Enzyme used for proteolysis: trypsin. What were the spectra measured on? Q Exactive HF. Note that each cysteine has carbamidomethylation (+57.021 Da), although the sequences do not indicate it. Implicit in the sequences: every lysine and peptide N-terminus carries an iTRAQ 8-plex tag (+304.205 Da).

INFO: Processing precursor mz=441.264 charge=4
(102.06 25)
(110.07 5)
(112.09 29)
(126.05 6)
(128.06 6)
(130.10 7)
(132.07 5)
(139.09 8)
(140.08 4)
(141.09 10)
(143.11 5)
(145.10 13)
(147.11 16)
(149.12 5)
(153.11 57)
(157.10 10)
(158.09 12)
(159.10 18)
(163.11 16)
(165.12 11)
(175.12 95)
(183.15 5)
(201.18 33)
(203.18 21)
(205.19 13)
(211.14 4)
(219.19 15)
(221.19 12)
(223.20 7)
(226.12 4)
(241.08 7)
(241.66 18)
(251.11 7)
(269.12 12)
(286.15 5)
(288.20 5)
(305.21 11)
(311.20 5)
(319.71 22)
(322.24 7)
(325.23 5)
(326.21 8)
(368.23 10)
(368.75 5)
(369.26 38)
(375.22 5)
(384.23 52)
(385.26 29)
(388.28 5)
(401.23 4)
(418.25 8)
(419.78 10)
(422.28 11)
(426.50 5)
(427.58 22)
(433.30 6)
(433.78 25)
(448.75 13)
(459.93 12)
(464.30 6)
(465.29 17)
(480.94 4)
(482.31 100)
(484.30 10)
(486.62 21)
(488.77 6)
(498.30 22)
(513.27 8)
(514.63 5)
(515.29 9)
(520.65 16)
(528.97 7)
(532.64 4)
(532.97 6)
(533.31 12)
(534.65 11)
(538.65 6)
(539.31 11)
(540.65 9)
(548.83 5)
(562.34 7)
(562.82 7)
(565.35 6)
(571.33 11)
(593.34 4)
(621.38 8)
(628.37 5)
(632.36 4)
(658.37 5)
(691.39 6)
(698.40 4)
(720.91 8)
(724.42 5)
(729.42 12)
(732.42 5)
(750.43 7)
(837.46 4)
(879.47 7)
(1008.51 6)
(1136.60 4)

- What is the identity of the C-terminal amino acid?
  The residue is arginine (R).

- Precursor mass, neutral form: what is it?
  Multiplying (m/z − 1.00728) by 4 gives a neutral mass of 1761.027 Da.

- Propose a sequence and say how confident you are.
  KEEERPPLR
Estimated confidence: secure

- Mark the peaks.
  482.31 -> y4; 175.12 -> y1; 384.23 -> y6^2; 369.26 -> b1^2; 385.26 -> y3; 112.09 -> imm. R-NH3; 433.78 -> b2^2; 102.06 -> imm. E; 319.71 -> y5^2; 427.58 -> b5^3; 498.30 -> b3^2; 241.66 -> y4^2; 465.29 -> y4-NH3; 448.75 -> y7^2; 729.42 -> b7-NH3^2; 158.09 -> y1-NH3; 459.93 -> b6^3; 368.23 -> y3-NH3; 513.27 -> y8^2; 621.38 -> y5-NH3; 750.43 -> y6-NH3; 562.82 -> b4^2; 879.47 -> y7-NH3; 1008.51 -> y8-NH3; 464.30 -> y4-H2O; 183.15 -> internal PL-CO; 286.15 -> internal ER; 311.20 -> y5-NH3^2; 375.22 -> y6-H2O^2; 288.20 -> y2; 211.14 -> internal PL; 632.36 -> b5-NH3^2